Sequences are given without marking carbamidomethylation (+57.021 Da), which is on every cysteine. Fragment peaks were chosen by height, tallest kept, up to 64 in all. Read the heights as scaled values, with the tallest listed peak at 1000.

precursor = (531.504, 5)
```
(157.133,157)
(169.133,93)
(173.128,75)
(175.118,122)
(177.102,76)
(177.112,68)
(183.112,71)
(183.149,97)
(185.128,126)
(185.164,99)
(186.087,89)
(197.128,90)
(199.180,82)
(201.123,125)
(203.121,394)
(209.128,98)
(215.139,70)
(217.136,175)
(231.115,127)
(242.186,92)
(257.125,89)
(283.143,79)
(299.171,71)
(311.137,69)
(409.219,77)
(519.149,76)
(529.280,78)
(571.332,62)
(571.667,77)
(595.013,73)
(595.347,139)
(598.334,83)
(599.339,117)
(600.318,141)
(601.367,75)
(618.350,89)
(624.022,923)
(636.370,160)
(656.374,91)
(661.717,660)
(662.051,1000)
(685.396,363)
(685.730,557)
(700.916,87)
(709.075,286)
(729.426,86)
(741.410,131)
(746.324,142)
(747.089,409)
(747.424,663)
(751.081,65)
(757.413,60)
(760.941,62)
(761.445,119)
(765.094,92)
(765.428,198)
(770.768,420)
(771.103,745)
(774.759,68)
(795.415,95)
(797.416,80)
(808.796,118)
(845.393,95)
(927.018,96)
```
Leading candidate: VMLANAAISALRLHQRLPAFAFSR
Reliability: secure, 99%
Modified residues: none
Elemental formula: C120H197N37O29S
Intensity explained: 66%
Bond coverage: 12 of 23
Source protein: Krueppel homolog 2 (Kr-h2, Q9V447)
Protein positions: 83-106
Precursor neutral mass: 2652.484 Da
Identified fragments: 175.118 = y(1); 203.121 = a(2); 231.115 = b(2); 257.125 = int ANA; 299.171 = int LAN; 409.219 = y(3); 529.280 = b(5); 571.332 = y(14)+++; 571.667 = y(14)+++ 13C; 595.013 = y(15)+++; 595.347 = y(15)+++ 13C; 600.318 = b(6); 624.022 = y(16)+++; 661.717 = y(17)+++; 662.051 = y(17)+++ 13C; 685.396 = y(18)+++; 685.730 = y(18)+++ 13C; 709.075 = y(19)+++; 747.089 = y(20)+++; 747.424 = y(20)+++ 13C; 770.768 = y(21)+++; 771.103 = y(21)+++ 13C; 795.415 = y(7); 927.018 = y(16)-NH3++

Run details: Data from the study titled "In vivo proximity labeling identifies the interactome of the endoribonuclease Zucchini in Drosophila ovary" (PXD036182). Sample organism: Drosophila melanogaster. Sample conditions: material: ovary; genotype: transgenic Zucchini-TurboID; treatment: bait: Zucchini-TurboID; extract: streptavidin-enriched biotinylated peptides. Proteins were proteolysed with trypsin. Fragmentation by HCD; spectra measured on Orbitrap Eclipse.